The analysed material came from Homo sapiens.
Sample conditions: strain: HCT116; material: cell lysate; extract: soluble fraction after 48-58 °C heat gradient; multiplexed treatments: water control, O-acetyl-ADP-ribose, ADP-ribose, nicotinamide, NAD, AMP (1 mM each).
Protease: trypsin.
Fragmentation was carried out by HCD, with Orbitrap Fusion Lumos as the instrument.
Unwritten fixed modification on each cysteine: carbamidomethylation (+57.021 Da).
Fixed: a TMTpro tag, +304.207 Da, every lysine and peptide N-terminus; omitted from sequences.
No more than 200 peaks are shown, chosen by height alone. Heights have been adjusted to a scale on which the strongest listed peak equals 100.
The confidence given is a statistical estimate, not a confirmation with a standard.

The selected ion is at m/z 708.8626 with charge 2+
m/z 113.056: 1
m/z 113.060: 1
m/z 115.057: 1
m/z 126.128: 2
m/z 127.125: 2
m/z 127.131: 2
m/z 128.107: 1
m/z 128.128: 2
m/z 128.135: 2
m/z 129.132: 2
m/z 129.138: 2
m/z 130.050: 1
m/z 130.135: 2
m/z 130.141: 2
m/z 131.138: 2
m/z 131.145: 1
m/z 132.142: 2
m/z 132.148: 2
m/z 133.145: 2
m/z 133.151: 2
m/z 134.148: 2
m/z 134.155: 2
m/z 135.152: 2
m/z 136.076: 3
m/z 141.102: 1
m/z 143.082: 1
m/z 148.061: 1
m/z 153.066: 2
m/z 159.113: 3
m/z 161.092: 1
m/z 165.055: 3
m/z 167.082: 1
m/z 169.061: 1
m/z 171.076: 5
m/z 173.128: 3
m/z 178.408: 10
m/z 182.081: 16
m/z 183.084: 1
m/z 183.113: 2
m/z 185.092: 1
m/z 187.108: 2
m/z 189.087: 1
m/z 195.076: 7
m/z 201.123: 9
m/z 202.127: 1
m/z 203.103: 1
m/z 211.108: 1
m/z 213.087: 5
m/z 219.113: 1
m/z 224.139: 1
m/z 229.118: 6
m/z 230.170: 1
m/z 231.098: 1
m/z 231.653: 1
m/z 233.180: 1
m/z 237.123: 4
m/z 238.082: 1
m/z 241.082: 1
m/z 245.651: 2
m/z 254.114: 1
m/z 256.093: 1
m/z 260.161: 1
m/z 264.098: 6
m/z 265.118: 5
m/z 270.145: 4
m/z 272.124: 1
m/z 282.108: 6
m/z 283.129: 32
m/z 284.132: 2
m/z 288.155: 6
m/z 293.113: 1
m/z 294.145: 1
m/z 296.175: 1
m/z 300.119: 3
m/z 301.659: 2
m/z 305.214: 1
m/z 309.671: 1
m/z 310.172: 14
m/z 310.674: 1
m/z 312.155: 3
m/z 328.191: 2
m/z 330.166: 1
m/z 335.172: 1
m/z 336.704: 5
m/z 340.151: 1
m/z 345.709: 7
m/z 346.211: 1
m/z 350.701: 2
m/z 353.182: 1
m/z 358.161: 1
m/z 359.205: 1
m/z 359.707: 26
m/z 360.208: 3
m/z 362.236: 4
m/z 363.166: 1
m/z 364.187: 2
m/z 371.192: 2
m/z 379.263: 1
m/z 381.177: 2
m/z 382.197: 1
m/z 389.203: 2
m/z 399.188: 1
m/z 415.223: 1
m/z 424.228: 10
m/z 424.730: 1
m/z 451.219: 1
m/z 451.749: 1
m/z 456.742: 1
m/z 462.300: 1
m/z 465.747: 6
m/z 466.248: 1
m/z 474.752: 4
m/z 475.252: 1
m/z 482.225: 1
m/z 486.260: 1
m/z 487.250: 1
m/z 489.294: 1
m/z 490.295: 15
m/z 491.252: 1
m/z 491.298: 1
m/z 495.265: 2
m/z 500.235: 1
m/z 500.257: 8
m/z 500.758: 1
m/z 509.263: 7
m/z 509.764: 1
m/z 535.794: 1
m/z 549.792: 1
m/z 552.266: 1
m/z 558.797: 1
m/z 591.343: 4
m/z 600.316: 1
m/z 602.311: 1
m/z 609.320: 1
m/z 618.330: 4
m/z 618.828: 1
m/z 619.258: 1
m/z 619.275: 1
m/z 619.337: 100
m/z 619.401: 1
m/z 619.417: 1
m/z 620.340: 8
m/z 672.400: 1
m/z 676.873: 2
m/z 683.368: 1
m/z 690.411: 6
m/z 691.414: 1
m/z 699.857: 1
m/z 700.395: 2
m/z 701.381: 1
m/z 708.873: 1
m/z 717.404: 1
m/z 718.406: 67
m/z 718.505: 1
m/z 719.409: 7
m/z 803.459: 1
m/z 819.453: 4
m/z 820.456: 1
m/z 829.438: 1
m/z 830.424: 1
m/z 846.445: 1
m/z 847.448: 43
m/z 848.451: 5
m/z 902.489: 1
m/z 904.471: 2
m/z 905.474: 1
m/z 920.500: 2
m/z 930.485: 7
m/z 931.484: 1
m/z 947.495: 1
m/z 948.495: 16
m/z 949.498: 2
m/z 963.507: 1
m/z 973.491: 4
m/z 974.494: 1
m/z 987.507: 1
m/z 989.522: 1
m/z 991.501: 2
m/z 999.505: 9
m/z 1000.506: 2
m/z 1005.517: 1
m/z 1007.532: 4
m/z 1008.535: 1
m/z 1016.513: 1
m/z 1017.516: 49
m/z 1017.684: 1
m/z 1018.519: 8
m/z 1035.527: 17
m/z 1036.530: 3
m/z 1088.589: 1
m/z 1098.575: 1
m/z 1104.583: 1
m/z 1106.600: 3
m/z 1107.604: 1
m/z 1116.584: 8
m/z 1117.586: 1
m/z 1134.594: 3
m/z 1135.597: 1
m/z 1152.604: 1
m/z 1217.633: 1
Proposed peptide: GQEVETSVTY - almost certain, 99%
Modified residues: only the fixed ones | Chemical formula: C55[13C]7H98N12[15N]2O23 | Error: +0.1 ppm | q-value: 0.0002 | Protein match: Cytochrome b5 type B (CYB5B, O43169) | Position in protein: 17-26 | Organism: Homo sapiens | Precursor neutral mass: 1415.711 Da | Peptide ends: one end was not made by the enzyme | Order not fixed by the main ion series: none
Annotation: reporter 126.128 | reporter 127.125 | reporter 127.131 | reporter 128.128 | reporter 128.135 | reporter 129.132 | reporter 129.138 | reporter 130.135 | reporter 130.141 | reporter 131.138 | reporter 131.145 | reporter 132.142 | reporter 132.148 | reporter 133.145 | reporter 133.151 | reporter 134.148 | reporter 134.155 | reporter 135.152 | Imm-Y 136.076 | int(SV-CO) 159.113 | int(TS-CO) 161.092 | int(TS-H2O) 171.076 | int(VT-CO) 173.128 | y1 182.081 | y1 isotope 183.084 | int(VT-H2O) 183.113 | int(SV) 187.108 | int(TS) 189.087 | int(VT) 201.123 | int(VT) isotope 202.127 | int(ET-CO) 203.103 | int(EV-H2O) 211.108 | int(ET-H2O) 213.087 | int(EV) 229.118 | int(ET) 231.098 | y2-H2O 265.118 | int(TSV-H2O) 270.145 | y2 283.129 | y2 isotope 284.132 | int(TSV) 288.155 | cleaved tag 305.214 | int(VET-H2O) 312.155 | int(VET) 330.166 | int(EVE-H2O) 340.151 | int(EVE) 358.161 | b1 362.236 | y3-H2O 364.187 | y3 382.197 | int(TSVT) 389.203 | y4-H2O 451.219 | a2 462.300 | b2 490.295 | b2 isotope 491.298 | y5-H2O 552.266 | a3 591.343 | b3-NH3 602.311 | b3 619.337 | b3 isotope 620.340 | a4 690.411 | a4 isotope 691.414 | precursor-H2O^2 699.857 | b4-H2O 700.395 | b4-NH3 701.381 | b4 718.406 | b4 isotope 719.409 | a5 819.453 | a5 isotope 820.456 | b5-H2O 829.438 | b5-NH3 830.424 | b5 847.448 | b5 isotope 848.451 | a6 920.500 | b6-H2O 930.485 | b6-H2O isotope 931.484 | b6 948.495 | b6 isotope 949.498 | a7 1007.532 | a7 isotope 1008.535 | b7-H2O 1017.516 | b7-H2O isotope 1018.519 | b7 1035.527 | b7 isotope 1036.530 | a8 1106.600 | a8 isotope 1107.604 | b8-H2O 1116.584 | b8-H2O isotope 1117.586 | b8 1134.594 | b8 isotope 1135.597 | b9-H2O 1217.633